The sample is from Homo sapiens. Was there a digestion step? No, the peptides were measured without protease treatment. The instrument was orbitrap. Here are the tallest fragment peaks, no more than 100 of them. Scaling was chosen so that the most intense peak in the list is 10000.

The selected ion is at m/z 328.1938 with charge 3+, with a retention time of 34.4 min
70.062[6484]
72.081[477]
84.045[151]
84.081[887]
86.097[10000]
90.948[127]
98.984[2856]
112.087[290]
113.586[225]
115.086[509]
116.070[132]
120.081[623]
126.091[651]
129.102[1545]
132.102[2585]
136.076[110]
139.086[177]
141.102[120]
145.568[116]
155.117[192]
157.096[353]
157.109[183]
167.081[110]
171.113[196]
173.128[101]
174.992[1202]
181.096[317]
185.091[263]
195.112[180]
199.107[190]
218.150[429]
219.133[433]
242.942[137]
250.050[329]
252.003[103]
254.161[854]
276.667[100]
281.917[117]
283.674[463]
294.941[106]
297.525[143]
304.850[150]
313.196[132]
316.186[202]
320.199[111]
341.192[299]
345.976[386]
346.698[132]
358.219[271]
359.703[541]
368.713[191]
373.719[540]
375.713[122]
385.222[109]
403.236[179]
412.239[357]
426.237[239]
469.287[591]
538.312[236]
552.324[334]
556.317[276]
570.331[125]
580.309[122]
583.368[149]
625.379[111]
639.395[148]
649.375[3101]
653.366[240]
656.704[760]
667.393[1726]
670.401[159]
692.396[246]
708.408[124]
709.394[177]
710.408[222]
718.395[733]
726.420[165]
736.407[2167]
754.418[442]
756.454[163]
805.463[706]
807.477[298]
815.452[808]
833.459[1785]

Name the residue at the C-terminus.
It is leucine or isoleucine (L/I).

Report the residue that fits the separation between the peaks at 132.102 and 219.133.
Observed difference: 87.031. Matching residue: serine (S). Residue mass: 87.032.

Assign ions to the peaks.
86.10 Imm-L/I, 649.38 b6-H2O, 132.10 y1, 833.46 b8-H2O, 667.39 b6, 84.08 Imm-K-NH3, 254.16 b2, 469.29 b4, 373.72 b7-H2O++, 283.67 b5++, 219.13 y2, 157.10 int(PS-CO), 181.10 int(PT-H2O), 341.19 b3, 112.09 Imm-R-NH3, 185.09 int(PS), 426.24 b8++, 316.19 y3, 171.11 int(PT-CO), 199.11 int(PT), 639.40 a6, 313.20 a3, 167.08 int(PS-H2O)

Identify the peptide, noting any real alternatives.
RPSKPTPSL
Probability correct: 0.99

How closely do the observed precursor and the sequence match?
The mass error is -1.2 ppm, as the calculated m/z is 328.1942.